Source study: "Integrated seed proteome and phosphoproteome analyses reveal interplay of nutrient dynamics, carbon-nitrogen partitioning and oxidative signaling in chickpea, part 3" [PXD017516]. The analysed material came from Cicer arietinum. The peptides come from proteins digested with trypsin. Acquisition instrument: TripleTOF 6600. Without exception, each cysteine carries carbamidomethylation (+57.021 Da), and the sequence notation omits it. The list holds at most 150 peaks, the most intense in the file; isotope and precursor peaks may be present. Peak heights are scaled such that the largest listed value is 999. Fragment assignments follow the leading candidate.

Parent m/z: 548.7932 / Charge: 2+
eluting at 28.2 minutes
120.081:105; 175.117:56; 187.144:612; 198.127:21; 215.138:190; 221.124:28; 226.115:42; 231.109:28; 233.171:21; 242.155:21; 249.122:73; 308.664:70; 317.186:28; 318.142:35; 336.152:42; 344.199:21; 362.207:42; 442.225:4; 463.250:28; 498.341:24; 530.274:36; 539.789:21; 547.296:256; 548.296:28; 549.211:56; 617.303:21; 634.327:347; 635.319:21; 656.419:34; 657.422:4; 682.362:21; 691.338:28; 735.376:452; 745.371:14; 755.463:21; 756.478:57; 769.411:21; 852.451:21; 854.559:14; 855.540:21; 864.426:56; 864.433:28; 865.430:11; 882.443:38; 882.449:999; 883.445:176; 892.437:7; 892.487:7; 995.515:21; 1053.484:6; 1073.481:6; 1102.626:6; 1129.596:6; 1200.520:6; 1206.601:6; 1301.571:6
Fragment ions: 175.117 is y1; 634.327 is y5; 735.376 is y6; 882.449 is y7; 995.515 is y8; 215.138 is b2; 362.207 is b3; 463.250 is b4; 530.274 is y4-NH3; 617.303 is y5-NH3; 308.664 is y5-H2O²⁺; 864.433 is y7-H2O; 344.199 is b3-H2O; 187.144 is a2; 539.789 is parent-H2O²⁺; 249.122 is int(FT); 318.142 is int(FTS-H2O); 336.152 is int(FTS); 120.081 is immonium F; 865.430 is y7-H2O iso1; 883.445 is y7 iso1
Candidates, best first:
1. TLFTSPQFR	0.99
Elemental formula: C51H77N13O14
Theoretical neutral mass: 1095.5713 Da
Mass error: +0.5 ppm
Explained intensity: 77%
Backbone bonds with an ion: 5 of 8
Protein match: Probable carboxylesterase SOBER1-like (LOC101514949, A0A1S2YNU2)
Protein positions: 24-32
Protein's organism: Cicer arietinum
Order taken from the database: S5-F8